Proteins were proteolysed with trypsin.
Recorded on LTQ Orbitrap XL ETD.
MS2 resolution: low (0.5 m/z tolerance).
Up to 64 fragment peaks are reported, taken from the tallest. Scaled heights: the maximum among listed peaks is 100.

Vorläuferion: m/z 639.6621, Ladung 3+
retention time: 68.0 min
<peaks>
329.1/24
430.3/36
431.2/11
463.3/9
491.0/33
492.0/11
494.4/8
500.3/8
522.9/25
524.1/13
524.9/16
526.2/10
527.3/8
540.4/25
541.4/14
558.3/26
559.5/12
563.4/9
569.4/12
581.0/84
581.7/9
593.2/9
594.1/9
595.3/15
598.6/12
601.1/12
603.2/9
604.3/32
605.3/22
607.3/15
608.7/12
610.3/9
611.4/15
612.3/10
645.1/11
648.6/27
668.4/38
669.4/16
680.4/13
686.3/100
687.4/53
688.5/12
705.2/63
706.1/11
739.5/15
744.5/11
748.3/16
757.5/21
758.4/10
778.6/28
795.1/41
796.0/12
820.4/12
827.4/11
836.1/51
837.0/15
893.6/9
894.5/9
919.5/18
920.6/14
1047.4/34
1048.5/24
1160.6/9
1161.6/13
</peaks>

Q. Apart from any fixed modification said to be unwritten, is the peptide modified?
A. No modifications to list.

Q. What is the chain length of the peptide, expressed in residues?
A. 19 residues.

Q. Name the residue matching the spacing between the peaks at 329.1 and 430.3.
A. Difference 101.2, in line with threonine (T) (residue mass 101.0).

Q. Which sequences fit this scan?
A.
  IDDFLTDVGALAGAQTPGR (99%)

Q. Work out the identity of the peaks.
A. 329.1 y3; 430.3 y4; 431.2 y4 iso1; 491.0 b4 or y11-H2O 2+; 558.3 y5; 559.5 y5 iso1; 581.0 b11 2+; 604.3 b5; 607.3 y13 2+ or b12-H2O 2+; 645.1 b13 2+; 680.4 b14 2+; 686.3 y7; 687.4 y7 iso1; 705.2 b6; 706.1 b6 iso1; 744.5 b15 2+; 757.5 y8; 758.4 y8 iso1; 795.1 b16 2+; 820.4 b7; 919.5 b8; 1047.4 b10; 1048.5 b10 iso1; 1160.6 b11